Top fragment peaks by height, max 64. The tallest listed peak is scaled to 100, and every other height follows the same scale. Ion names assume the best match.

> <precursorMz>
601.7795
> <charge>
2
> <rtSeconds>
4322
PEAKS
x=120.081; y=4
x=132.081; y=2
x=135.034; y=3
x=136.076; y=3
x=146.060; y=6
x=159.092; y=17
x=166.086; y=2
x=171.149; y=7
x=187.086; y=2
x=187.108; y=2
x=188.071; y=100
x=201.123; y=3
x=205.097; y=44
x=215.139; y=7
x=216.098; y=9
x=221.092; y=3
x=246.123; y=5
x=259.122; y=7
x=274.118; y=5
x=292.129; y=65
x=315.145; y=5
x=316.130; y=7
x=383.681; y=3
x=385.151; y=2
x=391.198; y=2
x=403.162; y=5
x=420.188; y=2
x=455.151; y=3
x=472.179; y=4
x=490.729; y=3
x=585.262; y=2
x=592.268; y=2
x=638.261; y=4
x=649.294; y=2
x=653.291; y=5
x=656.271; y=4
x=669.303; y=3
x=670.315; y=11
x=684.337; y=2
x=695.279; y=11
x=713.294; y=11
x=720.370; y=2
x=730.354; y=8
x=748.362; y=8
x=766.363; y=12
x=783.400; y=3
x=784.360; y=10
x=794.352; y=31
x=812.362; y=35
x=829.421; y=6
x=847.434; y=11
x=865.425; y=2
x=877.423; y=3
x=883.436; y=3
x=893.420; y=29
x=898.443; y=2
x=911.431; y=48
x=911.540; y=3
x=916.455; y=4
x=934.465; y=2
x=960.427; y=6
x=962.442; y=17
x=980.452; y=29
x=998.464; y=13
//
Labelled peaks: 205.097 [y1 +W]; 292.129 [y2 +S]; 391.198 [y3 +V]; 960.427 [y8]; 656.271 [b5]; 713.294 [b6 +G]; 812.362 [b7 +V]; 911.431 [b8 +V]; 998.464 [b9 +S]; 187.086 [y1-H2O]; 274.118 [y2-H2O]; 638.261 [b5-H2O]; 649.294 [b6-CH4SO]; 695.279 [b6-H2O]; 748.362 [b7-CH4SO]; 794.352 [b7-H2O]; 847.434 [b8-CH4SO]; 893.420 [b8-H2O]; 934.465 [b9-CH4SO]; 980.452 [b9-H2O]; 490.729 [b9-H2O++]; 215.139 [a2]; 883.436 [a8]; 187.108 [internal VS]; 159.092 [immonium W]
Proposed peptide: ELM(+15.99)EHGVVSW 0.99
Formula: C53H79N13O17S
Theoretical neutral mass: 1201.5438 Da
Bond coverage: 6 of 9
Protein match: Engulfment and cell motility protein 3 (ELMO3, Q96BJ8)
Organism: Homo sapiens
Precursor neutral mass: 1201.544 Da
Stretches of unproven order: E1-L2, M3-H5

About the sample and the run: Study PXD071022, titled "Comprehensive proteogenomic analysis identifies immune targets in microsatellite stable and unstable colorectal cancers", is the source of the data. Sample species: Homo sapiens. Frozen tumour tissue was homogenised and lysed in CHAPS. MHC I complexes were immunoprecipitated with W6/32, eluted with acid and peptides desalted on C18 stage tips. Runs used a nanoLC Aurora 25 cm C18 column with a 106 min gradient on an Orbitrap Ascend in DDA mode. Experimental condition: material: primary tumor tissue (large intestine); clinical group: colorectal adenocarcinoma; extract: HLA class I peptides (W6/32 immunoprecipitation). Digestion: none; peptides measured without protease treatment. Which instrument? Orbitrap Ascend.